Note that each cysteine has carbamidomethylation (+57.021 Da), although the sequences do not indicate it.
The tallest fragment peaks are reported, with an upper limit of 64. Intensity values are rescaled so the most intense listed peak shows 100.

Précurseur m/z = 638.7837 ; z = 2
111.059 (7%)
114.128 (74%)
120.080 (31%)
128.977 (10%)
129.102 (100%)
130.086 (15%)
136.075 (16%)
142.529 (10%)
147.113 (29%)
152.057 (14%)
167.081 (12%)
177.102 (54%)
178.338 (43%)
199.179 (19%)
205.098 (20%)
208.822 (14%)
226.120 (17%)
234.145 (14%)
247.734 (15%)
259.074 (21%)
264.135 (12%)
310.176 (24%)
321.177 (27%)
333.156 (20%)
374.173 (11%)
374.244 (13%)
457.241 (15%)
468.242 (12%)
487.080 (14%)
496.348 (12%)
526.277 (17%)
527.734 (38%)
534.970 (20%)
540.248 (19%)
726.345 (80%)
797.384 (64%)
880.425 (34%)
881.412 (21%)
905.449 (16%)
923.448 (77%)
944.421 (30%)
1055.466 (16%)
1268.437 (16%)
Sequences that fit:
#1 GFQM(ox)ASGGGFSSK 99%
Modified residues: oxidation on M4
Chemical formula: C54H81N15O19S
Precursor error: -2.0 ppm
Explained intensity: 47%
Backbone bonds with an ion: 8 of 12
Order not fixed by the main ion series: G1-F2, S6-G9
Ion assignments:
  120.08 imm F
  129.10 y(1)-H2O
  130.09 y(1)-NH3
  147.11 y(1)
  177.10 a(2)
  205.10 b(2)
  234.15 y(2)
  321.18 y(3)
  333.16 b(3)
  468.24 y(4)
  527.73 y(11)-H2O++
  726.35 y(8)
  797.38 y(9)
  944.42 y(10)

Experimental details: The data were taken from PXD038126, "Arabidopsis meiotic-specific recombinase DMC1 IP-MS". The sample originates from Arabidopsis thaliana. The sample: treatment: anti-FLAG immunoprecipitation. Digestion was done with trypsin. Mass spectrometer Orbitrap Fusion Lumos, fragmentation HCD.